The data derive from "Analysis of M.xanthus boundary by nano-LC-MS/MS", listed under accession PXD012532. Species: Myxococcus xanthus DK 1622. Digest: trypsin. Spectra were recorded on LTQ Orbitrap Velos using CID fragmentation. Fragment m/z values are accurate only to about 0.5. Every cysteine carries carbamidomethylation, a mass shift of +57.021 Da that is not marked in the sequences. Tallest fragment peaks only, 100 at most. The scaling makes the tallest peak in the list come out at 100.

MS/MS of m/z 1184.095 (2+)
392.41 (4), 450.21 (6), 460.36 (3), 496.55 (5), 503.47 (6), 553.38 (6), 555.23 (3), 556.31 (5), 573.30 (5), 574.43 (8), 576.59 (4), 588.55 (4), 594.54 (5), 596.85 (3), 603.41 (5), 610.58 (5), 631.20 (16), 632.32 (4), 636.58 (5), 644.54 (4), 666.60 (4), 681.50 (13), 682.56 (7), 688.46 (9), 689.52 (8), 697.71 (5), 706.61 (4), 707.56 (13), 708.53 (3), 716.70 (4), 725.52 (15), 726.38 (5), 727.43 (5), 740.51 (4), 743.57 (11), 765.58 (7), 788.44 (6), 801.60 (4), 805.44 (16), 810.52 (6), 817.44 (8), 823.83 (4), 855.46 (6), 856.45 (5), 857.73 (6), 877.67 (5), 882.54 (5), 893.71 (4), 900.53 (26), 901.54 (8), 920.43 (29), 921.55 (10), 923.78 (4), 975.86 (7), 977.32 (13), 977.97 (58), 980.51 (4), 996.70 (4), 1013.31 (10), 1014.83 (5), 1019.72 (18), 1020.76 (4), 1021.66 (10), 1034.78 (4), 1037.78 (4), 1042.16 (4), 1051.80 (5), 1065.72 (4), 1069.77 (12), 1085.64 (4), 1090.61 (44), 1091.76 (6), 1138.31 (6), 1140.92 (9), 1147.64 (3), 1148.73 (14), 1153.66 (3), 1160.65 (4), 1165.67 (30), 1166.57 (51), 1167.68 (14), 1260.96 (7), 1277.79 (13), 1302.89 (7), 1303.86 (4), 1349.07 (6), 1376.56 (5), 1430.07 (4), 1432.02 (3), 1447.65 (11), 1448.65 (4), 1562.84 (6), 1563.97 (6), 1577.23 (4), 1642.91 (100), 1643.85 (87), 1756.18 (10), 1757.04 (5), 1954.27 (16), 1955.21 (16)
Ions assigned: 805.44 [y8], 920.43 [y9], 1019.72 [y10], 1090.61 [y11], 1302.89 [y13], 1642.91 [y16], 1756.18 [y17], 1954.27 [y19], 977.97 [y19^2], 1013.31 [y20^2], 725.52 [b8], 1065.72 [b11], 1277.79 [b13], 1447.65 [b15], 1562.84 [b16], 788.44 [y8-NH3], 594.54 [b7-H2O], 707.56 [b8-H2O], 1160.65 [b12-H2O], 708.53 [b8-H2O isotope], 726.38 [b8 isotope], 921.55 [y9 isotope], 1020.76 [y10 isotope], 1091.76 [y11 isotope], 1303.86 [y13 isotope], 1448.65 [b15 isotope], 1563.97 [b16 isotope], 1643.85 [y16 isotope], 1757.04 [y17 isotope], 1955.21 [y19 isotope]
Leading candidate: GLDGAPTLPNEIVAVDQTSGGEAR, probability 90%
Calculated mass: 2366.1714 Da
Explained intensity: 51%
Source protein: Uncharacterized protein (MXAN_4641, Q1D3G6)
Protein's organism: Myxococcus xanthus
Residues whose order the peaks leave open: G1-G4, P6-T7, P9-E11, I12-V13, Q17-R24